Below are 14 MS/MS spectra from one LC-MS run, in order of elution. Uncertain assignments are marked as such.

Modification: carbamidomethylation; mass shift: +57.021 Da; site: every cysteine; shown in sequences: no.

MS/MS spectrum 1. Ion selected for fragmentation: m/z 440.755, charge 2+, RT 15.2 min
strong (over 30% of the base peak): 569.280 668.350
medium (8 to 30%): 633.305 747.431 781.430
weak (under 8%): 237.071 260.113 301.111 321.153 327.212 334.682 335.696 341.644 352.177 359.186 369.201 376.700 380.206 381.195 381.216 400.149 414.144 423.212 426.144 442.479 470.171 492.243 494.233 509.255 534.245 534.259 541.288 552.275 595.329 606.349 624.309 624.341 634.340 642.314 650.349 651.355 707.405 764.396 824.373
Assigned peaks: y3 (369.201), y5 (569.280), y6 (668.350), y6²⁺ (334.682), y7 (781.430), y3-NH3 (352.177), y4-NH3 (423.212)
Hits:
* VLVEAGHR 0.95
Mods: none | Monoisotopic mass: 879.4926 Da

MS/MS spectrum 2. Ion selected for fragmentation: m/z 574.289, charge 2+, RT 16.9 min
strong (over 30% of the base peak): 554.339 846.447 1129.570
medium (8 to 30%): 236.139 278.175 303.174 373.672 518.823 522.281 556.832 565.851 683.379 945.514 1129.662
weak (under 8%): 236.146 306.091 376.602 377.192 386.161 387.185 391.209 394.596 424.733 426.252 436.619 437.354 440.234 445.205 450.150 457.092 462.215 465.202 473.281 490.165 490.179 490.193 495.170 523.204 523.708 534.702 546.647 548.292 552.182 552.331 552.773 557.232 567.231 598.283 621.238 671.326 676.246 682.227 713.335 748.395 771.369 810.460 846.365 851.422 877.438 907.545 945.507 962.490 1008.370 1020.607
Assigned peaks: y5 (554.339), y6 (683.379), y7 (846.447), y8 (945.514), b4 (465.202)
Hits:
* DSVYEPGRPK 0.90
Mods: none | Monoisotopic mass: 1146.5669 Da

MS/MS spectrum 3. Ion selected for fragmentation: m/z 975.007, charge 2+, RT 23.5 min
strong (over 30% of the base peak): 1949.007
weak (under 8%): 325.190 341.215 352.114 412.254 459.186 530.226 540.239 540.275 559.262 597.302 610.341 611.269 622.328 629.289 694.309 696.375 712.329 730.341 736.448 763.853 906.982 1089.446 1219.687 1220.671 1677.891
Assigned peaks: y3 (341.215), y4 (412.254), y7 (736.448), y12 (1219.687), y12²⁺ (610.341), y14²⁺ (696.375), y18 (1677.891), b8 (629.289), b9 (730.341), b7-H2O (540.239), b8-H2O (611.269), b9-H2O (712.329), parent (1949.007)
Hits:
* VGDGSAAATPGTLDRPAAPPK 0.90
Mods: none | Monoisotopic mass: 1948.0014 Da

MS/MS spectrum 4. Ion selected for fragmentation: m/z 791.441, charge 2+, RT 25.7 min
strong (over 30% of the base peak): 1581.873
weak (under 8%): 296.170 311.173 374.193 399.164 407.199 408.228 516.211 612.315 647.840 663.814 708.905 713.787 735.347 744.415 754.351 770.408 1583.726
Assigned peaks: y8 (770.408), b13²⁺ (612.315), b14²⁺ (647.840), b3-NH3 (296.170), parent (1581.873)
Hits:
* VGRVEAVTPEAGGALR 0.60

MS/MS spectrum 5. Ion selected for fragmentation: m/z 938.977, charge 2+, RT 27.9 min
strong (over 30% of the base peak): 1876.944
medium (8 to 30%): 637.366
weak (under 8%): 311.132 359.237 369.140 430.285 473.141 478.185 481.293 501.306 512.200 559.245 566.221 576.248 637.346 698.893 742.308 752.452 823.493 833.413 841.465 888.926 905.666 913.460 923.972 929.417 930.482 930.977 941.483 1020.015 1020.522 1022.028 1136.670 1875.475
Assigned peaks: y3 (359.237), y4 (430.285), y5 (501.306), y11 (1136.670), y12²⁺ (637.366), b5-H2O (473.141), parent-NH3²⁺ (930.482)
Hits:
* GGSECIHSNLAIHAAIAR 0.60
* GGSECIHSNLALHAAIAR 0.30
The I/L forms fit the peaks equally well.

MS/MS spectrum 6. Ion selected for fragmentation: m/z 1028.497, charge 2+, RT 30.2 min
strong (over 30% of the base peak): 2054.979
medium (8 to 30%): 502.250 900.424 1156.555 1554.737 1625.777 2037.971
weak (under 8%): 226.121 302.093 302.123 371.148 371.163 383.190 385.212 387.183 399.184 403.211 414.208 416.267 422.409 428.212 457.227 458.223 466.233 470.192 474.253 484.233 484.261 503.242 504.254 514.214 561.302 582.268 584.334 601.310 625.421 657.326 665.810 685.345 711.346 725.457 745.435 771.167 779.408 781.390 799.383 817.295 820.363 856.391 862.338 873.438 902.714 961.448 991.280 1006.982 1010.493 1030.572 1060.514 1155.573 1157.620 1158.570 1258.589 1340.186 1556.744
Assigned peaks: b7 (856.391), b13 (1556.744), y3-H2O (385.212), y6-H2O (711.346), y8-H2O (1010.493)
Hits:
* MRDPDLQTALWNDPDLR 0.60
* TDTIAPEATPEGAEAGQAGIR with an M+1 precursor 0.10
Different peptides fit this precursor.

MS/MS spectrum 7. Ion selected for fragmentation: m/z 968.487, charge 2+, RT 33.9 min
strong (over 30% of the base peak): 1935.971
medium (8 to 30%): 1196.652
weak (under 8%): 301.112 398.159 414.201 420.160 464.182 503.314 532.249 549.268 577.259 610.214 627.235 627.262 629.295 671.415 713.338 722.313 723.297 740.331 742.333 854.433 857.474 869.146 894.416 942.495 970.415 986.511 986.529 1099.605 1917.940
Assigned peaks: y4 (503.314), y6 (671.415), y8 (857.474), y9 (986.511), y10 (1099.605), y11 (1196.652), y15²⁺ (854.433), b4 (414.201), b5 (577.259), b6 (740.331), b6-H2O (722.313), b6-NH3 (723.297), a5 (549.268), parent (1935.971), internal DGQY (464.182)
Hits:
* IDGQYYPIEDAPALDKK 0.99
Mods: none | Monoisotopic mass: 1934.9626 Da

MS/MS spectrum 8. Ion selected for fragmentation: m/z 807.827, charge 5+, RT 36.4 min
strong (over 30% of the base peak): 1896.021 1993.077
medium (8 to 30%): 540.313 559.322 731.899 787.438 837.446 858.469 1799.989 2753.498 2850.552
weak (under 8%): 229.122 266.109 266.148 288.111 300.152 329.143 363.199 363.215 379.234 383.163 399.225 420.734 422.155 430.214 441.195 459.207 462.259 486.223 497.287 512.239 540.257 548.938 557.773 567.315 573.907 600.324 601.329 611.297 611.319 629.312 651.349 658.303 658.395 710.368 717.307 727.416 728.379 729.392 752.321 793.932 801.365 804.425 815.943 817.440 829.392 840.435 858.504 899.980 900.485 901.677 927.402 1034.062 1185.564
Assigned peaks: y5 (540.313), y8 (837.446), y14²⁺ (731.899), y16²⁺ (815.943), y18²⁺ (899.980), y18³⁺ (600.324), y19 (1896.021), y20 (1993.077), y28 (2753.498), y29 (2850.552), b3 (300.152), b4 (399.225), b6 (629.312), b7 (728.379), b11 (1185.564), y6-H2O (651.349), b6-H2O (611.297), b7-H2O (710.368), parent-NH3⁵⁺ (804.425), internal APP (266.148), internal QEA (329.143), internal EVET (459.207), internal PPPAPV (559.322), y18²⁺ M+1 (900.485)
Hits:
* AVEVETVEQEAPPPAPVVEAPPPAPAPVAETKPAEPQAPK 0.90
Mods: none | Monoisotopic mass: 4034.0888 Da

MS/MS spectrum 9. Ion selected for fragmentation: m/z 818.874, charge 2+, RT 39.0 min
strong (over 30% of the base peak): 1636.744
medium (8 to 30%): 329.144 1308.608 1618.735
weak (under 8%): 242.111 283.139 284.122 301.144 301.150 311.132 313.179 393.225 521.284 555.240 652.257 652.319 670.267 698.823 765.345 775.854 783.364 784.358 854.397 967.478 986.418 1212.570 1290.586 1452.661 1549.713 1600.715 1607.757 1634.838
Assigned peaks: y3 (393.225), y4 (521.284), y5 (652.319), y8 (967.478), y11 (1308.608), y13 (1452.661), y14 (1549.713), b3 (242.111), b4 (329.144), b6 (555.240), b7 (670.267), b8 (783.364), b9 (854.397), y11-H2O (1290.586), b4-H2O (311.132), b7-H2O (652.257), b8-H2O (765.345), a4 (301.150), parent (1636.744)
Hits:
* SPGSPEDLAMMQFAR 0.99
Mods: none | Monoisotopic mass: 1635.7385 Da

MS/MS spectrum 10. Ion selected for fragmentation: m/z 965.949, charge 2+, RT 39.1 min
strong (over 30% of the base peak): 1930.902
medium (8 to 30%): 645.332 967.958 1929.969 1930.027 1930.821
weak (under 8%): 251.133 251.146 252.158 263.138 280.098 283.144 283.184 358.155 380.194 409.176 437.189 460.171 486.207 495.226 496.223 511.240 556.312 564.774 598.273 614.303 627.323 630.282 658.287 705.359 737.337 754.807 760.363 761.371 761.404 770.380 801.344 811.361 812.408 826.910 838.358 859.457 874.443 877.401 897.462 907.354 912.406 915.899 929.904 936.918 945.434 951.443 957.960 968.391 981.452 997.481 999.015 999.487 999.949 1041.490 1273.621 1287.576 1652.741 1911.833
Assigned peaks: y5 (645.332), y6 (760.363), y11 (1273.621), b2 (251.146), b3 (380.194), b4 (495.226), b5 (658.287), y5-H2O (627.323), b6-H2O (737.337), b7-H2O (838.358), parent (1930.902)
Hits:
* HLEDYPTAMLDPWQSK 0.90
Mods: none | Monoisotopic mass: 1929.8931 Da

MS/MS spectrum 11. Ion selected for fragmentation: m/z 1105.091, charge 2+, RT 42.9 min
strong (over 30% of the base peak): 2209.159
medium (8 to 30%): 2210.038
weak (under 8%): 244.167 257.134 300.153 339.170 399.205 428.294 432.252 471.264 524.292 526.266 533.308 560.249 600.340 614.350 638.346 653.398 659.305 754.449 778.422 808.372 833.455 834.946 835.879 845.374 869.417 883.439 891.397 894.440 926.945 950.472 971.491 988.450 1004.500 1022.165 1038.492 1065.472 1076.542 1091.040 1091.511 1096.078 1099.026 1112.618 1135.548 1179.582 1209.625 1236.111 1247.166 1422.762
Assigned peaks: y2 (244.167), y4 (428.294), y7 (653.398), y8 (754.449), y12 (1112.618), y14 (1422.762), y16²⁺ (833.455), b3 (300.153), b6 (659.305), b8 (950.472), b18²⁺ (926.945), b5-H2O (526.266), parent-H2O²⁺ (1096.078), parent (2209.159)
Hits:
* LDAMIDKYFGSLTTPAGAIPK 0.90
Mods: none | Monoisotopic mass: 2208.1500 Da

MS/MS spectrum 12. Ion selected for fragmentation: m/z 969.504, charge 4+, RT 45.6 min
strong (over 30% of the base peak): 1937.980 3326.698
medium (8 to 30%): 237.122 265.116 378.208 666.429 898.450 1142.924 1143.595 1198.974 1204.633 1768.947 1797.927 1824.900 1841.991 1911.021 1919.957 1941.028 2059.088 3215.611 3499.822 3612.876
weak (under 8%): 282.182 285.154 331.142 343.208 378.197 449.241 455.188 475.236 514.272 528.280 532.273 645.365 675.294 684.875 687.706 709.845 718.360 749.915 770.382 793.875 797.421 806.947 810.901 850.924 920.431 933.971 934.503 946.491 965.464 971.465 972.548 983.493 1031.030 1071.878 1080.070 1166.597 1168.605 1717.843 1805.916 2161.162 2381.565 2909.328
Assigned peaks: y3 (343.208), y6 (666.429), y13²⁺ (749.915), y19 (2059.088), y32³⁺ (1142.924), y33³⁺ (1166.597), y34²⁺ (1805.916), b2 (265.116), b3 (378.208), b4 (449.241), b8 (934.503), b16 (1717.843), b5-H2O (532.273), b6-H2O (645.365), b16-NH3²⁺ (850.924), b34-NH3 (3612.876), a2 (237.122), internal LPA (282.182), internal LNG (285.154)
Hits:
* TYLATLDRPLNGSEGEVFAAGTLMLDSEEKPLLPAR 0.90
Mods: none | Monoisotopic mass: 3873.9823 Da

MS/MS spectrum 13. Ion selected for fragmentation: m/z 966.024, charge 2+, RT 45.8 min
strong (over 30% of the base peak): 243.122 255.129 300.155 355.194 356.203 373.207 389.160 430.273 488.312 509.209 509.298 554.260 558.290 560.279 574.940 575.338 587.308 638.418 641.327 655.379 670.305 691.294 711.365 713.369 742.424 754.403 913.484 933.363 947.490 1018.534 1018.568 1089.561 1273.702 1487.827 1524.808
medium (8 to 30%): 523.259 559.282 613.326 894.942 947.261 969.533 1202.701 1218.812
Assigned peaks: y4 (488.312), y5 (575.338), y9 (947.490), y10 (1018.534), y11 (1089.561), y13 (1273.702), b4 (373.207), b6 (559.282), b10 (913.484), b4-H2O (355.194), b8-H2O (711.365), internal IAD (300.155)
Hits:
* ATSIADVALAAGESVSDLLK 0.90
Mods: none | Monoisotopic mass: 1930.0259 Da

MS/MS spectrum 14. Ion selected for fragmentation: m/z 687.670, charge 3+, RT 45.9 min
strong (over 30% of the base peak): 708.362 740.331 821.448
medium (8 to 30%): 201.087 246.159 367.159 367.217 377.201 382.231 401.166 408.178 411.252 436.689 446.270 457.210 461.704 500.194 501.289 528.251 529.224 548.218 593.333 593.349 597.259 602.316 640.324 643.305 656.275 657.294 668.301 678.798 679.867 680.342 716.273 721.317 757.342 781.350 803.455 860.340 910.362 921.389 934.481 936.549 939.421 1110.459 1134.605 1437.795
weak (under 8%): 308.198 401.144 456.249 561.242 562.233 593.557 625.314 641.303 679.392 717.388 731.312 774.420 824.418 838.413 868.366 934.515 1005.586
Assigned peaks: y2 (246.159), y4 (446.270), y5 (593.333), y6 (708.362), y7 (821.448), y8 (934.515), y9 (1005.586), y10 (1134.605), b4 (401.144), y7-H2O (803.455)
Hits:
* GMPDPSEAAAEALLDFLSAR 0.90
Mods: none | Monoisotopic mass: 2059.9885 Da

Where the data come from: The analysed material came from Caulobacter vibrioides NA1000. Washed cell pellets lysed by pressure disruption with 0.01% SDS; FASP with DTT/iodoacetamide and overnight trypsin digestion; nanoElute C18 25 cm nano-LC coupled to timsTOF Pro, DDA-PASEF, Mascot search. Conditions of this sample: strain: NA1000; material: whole cells. The peptides come from proteins digested with trypsin. The spectra were recorded on timsTOF Pro.